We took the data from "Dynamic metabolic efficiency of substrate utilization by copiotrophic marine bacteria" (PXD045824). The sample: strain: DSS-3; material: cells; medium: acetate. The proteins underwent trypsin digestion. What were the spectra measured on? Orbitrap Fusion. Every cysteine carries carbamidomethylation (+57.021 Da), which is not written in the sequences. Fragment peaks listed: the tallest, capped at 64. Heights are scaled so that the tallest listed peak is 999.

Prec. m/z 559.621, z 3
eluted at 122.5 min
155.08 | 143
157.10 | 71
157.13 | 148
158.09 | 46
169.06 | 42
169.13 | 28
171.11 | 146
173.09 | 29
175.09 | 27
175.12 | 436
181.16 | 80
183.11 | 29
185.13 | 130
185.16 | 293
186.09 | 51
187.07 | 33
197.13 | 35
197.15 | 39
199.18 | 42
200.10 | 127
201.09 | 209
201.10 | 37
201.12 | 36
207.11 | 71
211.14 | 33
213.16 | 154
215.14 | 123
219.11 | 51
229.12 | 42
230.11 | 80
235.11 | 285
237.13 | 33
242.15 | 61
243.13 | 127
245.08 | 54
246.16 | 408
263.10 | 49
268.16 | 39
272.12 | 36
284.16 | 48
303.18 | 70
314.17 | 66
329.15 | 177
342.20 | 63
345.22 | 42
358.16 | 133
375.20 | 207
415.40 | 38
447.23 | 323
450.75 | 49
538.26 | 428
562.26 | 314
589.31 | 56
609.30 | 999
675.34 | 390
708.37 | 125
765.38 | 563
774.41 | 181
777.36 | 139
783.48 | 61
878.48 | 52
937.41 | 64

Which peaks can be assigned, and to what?
175.12 y1
246.16 y2
375.20 y3
538.26 y4
609.30 y5
708.37 y6
765.38 y7
878.48 y8
200.10 b3
329.15 b4
158.09 y1-NH3
157.10 internal GV
171.11 internal LG
173.09 internal AE-CO
201.09 internal AE
201.12 internal LD-CO
207.11 internal AY-CO
215.14 internal EI-CO
229.12 internal LD
235.11 internal AY
243.13 internal EI
245.08 internal DE
272.12 internal AAE
314.17 internal AEI
342.20 internal ILD
358.16 internal LDE

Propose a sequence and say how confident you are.
GAAEILDELGVAYEAR (confident, 99%)

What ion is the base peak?
Assignment for m/z 609.30: y5, i.e. the last 5 residues (AYEAR), charge 1+.

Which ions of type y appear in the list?
y1, y2, y3, y4, y5, y6, y7 and y8.

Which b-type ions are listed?
b3 and b4.